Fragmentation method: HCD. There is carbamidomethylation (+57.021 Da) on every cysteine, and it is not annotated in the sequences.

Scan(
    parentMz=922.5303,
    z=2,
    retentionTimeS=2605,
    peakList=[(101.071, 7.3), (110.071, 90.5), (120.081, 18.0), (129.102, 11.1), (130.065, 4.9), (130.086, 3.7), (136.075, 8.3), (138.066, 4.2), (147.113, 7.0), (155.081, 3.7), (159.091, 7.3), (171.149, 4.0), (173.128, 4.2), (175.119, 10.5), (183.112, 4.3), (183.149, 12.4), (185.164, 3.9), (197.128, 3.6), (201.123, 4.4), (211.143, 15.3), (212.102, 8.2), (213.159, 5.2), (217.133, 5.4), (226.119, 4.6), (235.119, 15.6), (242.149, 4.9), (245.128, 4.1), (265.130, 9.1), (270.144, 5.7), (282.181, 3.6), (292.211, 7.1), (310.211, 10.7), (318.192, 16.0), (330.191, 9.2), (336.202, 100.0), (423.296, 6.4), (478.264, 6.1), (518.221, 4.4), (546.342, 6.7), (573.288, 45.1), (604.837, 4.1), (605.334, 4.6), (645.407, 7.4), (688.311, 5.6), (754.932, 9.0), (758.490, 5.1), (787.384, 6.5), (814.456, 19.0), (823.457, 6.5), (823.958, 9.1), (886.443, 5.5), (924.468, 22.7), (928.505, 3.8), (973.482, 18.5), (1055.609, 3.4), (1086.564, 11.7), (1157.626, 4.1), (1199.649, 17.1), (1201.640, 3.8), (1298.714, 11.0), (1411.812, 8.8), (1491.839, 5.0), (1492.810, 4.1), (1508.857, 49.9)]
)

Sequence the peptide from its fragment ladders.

The precursor ion at m/z 922.5303 carries charge 2+, so its neutral mass is 1843.046 Da.

y ions, from the C-terminus, starting at water plus a proton (19.018):
y1 175.119: +156.101 = R
y ion 573.288: +398.169 = a stretch of undetermined residues
y ion 688.311: +115.023 = D
y ion 787.384: +99.073 = V
y ion 886.443: +99.059 = V
y ion 973.482: +87.039 = S
y ion 1086.564: +113.082 = L/I
y ion 1199.649: +113.085 = L/I
y ion 1298.714: +99.065 = V
y ion 1411.812: +113.098 = L/I
y ion 1508.857: +97.045 = P
Delta (MH+ - last y): 335.20 = a stretch of undetermined residues

b series read N-terminus first; origin at a proton (1.007):
b ion 336.202: +335.195 = a stretch of undetermined residues
b ion 546.342: +210.140 = a gap, perhaps L/I + P
b ion 645.407: +99.065 = V
b ion 758.490: +113.083 = L/I

Putting the steps together: [gap 335.195]PLVLLSVVD[gap 398.169]R. This is not a full sequence. I and L are not distinguished.

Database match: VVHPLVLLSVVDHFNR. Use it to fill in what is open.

335.195 Da is VVH, whose residues add up to 335.196.
398.169 Da is HFN, whose residues add up to 398.170.
The whole peptide comes to 1843.047 Da, against 1843.046 measured.

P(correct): 0.99
Peaks accounted for: immonium H 110.071; immonium F 120.081; a2 171.149; internal LS-28 173.128; y1 175.119; internal LS-18 183.112; internal PL-28 183.149; internal LV-28 185.164; internal LS 201.123; internal PL 211.143; internal LV 213.159; internal HP 235.119; internal PLV 310.211; b3-18 318.192; b3 336.202; internal PLVL 423.296; b5 546.342; y4 573.288; b6 645.407; y5 688.311; y13^2+ 754.932; b7 758.490; y6 787.384; y14-18^2+ 814.456; y14^2+ 823.457; y14^2+ isotope 823.958; y7 886.443; y8 973.482; y9 1086.564; y10 1199.649; y11 1298.714; y12 1411.812; y13-17 1491.839; y13 1508.857